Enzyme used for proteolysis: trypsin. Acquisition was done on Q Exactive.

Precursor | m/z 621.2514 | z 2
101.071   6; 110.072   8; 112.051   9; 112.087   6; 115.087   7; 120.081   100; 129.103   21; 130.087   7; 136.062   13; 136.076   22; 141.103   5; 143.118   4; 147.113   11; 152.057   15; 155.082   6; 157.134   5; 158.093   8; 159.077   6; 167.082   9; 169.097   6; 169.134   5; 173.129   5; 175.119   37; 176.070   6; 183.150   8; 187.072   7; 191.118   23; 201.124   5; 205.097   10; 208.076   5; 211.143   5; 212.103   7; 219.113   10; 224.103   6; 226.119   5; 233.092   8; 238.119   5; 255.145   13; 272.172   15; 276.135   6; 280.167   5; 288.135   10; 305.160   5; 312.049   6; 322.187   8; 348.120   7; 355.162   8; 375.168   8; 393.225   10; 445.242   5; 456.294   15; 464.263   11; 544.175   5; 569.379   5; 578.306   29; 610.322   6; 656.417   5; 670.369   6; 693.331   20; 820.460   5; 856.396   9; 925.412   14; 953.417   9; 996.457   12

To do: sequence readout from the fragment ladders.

With a charge of 2+, the precursor at m/z 621.2514 amounts to 1240.488 Da as a neutral molecule.

y fragments, read from the C-terminus, starting with one water and one proton (19.018):
y1 175.119: +156.101 = R
y2 322.187: +147.068 = F
y3 393.225: +71.038 = A
y4 464.263: +71.038 = A
y5 578.306: +114.043 = N
y6 693.331: +115.025 = D
y7 856.396: +163.065 = Y
From the last y ion up to MH+: 385.10 = an unresolved gap

These singly charged ions give only part of the sequence: <gap 385.10>YDNAAFR.

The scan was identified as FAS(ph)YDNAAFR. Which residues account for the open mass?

The gap of 385.10 is FAS(ph), calculated 385.104.
The peptide's calculated mass is 1240.491 Da.

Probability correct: 99%
Peak assignments:
112.087 → immonium R-NH3
120.081 → immonium F
136.076 → immonium Y
158.093 → y1-NH3
175.119 → y1
191.118 → a2
219.113 → b2
288.135 → b3-H3PO4
305.160 → y2-NH3
322.187 → y2
393.225 → y3
464.263 → y4
578.306 → y5
693.331 → y6
856.396 → y7
925.412 → y8-H3PO4
996.457 → y9-H3PO4